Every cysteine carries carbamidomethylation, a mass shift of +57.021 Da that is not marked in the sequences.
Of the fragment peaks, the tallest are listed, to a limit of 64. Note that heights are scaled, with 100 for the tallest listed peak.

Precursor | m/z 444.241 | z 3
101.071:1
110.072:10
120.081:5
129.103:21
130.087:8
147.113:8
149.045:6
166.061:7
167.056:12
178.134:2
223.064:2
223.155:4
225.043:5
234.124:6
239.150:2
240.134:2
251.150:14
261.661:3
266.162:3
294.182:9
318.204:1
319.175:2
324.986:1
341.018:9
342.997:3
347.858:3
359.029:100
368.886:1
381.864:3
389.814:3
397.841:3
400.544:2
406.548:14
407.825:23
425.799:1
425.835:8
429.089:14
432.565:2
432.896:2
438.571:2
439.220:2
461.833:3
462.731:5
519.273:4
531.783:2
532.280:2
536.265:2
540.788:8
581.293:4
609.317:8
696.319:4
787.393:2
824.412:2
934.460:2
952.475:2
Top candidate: LHKQKDGTEFK
Estimated probability: 99%
Backbone bonds with an ion: 8 of 10
Protein match: Large ribosomal subunit protein mL62 (MRPL58, Q14197)
Protein positions: 30-40
Organism: Homo sapiens
Neutral mass: 1329.701 Da
Identified fragments: y1-H2O (129.103), y10+++ (406.548), b2 (251.150), immonium H (110.072), y2 (294.182), y10++ (609.317), y1 (147.113), y9++ (540.788), y1-NH3 (130.087), immonium F (120.081), a2 (223.155), y5 (581.293), b9++ (519.273), y6 (696.319), y8-H2O (934.460), y8 (952.475), y7 (824.412), y9-NH3++ (532.280), y9-H2O++ (531.783), prec-NH3+++ (438.571), immonium Q (101.071), b5++ (318.204)

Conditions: Derived from Homo sapiens. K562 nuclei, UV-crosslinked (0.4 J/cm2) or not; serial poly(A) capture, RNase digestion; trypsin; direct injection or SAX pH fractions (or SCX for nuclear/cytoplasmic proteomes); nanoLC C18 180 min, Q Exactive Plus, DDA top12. Experimental condition: strain: K562; material: cytoplasmic fraction; extract: total protein; method: nanoLC-MS/MS Q Exactive Plus, data-dependent. Which fragmentation method? HCD.